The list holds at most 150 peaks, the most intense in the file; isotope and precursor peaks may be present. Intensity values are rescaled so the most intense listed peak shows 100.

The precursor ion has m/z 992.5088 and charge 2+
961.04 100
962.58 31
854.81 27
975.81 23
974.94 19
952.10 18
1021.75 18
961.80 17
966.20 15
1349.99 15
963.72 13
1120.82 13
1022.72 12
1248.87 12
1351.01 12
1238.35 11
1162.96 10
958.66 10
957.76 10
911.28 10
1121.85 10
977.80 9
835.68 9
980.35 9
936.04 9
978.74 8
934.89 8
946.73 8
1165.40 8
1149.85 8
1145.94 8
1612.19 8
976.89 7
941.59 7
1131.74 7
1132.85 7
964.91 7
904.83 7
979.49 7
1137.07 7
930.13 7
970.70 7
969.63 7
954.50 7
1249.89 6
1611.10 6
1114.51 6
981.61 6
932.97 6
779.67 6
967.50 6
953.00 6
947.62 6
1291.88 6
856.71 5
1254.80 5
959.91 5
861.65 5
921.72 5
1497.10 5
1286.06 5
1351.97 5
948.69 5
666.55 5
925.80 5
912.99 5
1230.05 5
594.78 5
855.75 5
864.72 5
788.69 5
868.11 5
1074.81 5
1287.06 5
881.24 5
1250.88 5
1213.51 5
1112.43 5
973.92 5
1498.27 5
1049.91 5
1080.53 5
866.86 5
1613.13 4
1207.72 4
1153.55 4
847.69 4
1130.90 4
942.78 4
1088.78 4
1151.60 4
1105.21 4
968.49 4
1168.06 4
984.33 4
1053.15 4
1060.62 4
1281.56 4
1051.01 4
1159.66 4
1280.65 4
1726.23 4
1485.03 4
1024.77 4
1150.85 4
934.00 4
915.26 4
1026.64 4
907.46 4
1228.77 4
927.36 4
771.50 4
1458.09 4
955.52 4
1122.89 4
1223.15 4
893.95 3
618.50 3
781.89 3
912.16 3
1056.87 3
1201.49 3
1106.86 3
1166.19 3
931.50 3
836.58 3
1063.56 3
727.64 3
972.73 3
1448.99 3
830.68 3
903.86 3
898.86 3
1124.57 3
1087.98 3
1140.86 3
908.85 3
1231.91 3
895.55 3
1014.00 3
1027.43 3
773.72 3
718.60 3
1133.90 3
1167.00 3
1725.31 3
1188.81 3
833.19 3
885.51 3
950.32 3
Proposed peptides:
  YPLNFTQVSVM(ox)ADEILK	almost certain, 99%
Modifications: oxidation on M11 | Formula: C90H142N20O28S | Calculated monoisotopic mass: 1983.0023 Da | Explained intensity: 19% | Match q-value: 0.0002 | Measured neutral mass: 1983.003 Da
Annotation:
618.50 b(5)-NH3
718.60 b(6)-H2O
835.68 y(7)
847.69 b(7)-NH3
911.28 y(16)²⁺
946.73 b(8)-NH3
947.62 b(8)-NH3 iso1
963.72 b(8)
964.91 b(8) iso1
1021.75 y(9)
1022.72 y(9) iso1
1120.82 y(10)
1121.85 y(10) iso1
1131.74 b(10)-H2O
1149.85 b(10)
1150.85 b(10) iso1
1248.87 y(11)
1249.89 y(11) iso1
1349.99 y(12)
1351.01 y(12) iso1
1611.10 y(14)
1612.19 y(14) iso1

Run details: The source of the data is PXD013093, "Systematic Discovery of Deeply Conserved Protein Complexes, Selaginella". The sample is from Selaginella moellendorffii. Experimental condition: run type: fraction series; material: green tissue; extract: native protein extract, size exclusion chromatography; fraction: SEC fraction 12. Peptides were produced with trypsin as the protease. Acquired on Orbitrap Fusion Lumos. MS2 resolution: low (0.5 m/z tolerance).